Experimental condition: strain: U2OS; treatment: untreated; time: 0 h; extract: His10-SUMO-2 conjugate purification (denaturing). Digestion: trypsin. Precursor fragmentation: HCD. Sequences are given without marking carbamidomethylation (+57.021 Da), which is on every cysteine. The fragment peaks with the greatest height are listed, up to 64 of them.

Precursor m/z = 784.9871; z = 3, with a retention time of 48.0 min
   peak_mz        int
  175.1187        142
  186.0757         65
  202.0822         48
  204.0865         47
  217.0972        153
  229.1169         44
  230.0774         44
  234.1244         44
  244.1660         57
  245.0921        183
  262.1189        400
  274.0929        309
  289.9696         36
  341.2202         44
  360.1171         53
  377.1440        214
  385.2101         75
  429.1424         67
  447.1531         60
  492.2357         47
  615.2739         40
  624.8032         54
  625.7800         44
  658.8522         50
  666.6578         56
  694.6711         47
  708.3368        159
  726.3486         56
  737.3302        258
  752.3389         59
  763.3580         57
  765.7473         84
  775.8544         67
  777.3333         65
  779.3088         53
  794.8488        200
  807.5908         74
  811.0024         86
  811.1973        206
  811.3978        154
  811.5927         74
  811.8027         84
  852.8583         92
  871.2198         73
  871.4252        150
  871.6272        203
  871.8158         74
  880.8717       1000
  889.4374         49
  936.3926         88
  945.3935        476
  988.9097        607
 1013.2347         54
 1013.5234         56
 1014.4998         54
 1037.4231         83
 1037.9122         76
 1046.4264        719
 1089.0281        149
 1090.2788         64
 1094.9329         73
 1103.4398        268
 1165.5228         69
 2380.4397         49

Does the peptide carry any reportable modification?
The answer is no.

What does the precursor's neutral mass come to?
2351.939 Da = 3 × (m/z − 1.00728).

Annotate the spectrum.
175.12 y1, 202.08 int(ND-28), 230.08 int(ND), 234.12 a2, 245.09 b2-17, 262.12 b2, 360.12 b3-17, 377.14 b3, 385.21 y5^2+, 447.15 b4-17, 737.33 y11^2+, 779.31 prec-17^3+, 794.85 y12^2+, 880.87 y14^2+, 936.39 y15-18^2+, 945.39 y15^2+, 988.91 y16^2+, 1037.42 y17-18^2+, 1037.91 y17-17^2+, 1046.43 y17^2+, 1094.93 y18-17^2+, 1103.44 y18^2+

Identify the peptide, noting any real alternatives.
{"FNDSEGDDTEETEDYRQFR": 0.99}

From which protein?
Bcl-2-associated transcription factor 1 (BCLAF1, Q9NYF8), residues 394 to 412.

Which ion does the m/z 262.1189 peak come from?
The ion b2 accounts for m/z 262.1189: the first 2 residues (FN), charge 1+.

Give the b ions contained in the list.
b2 and b3.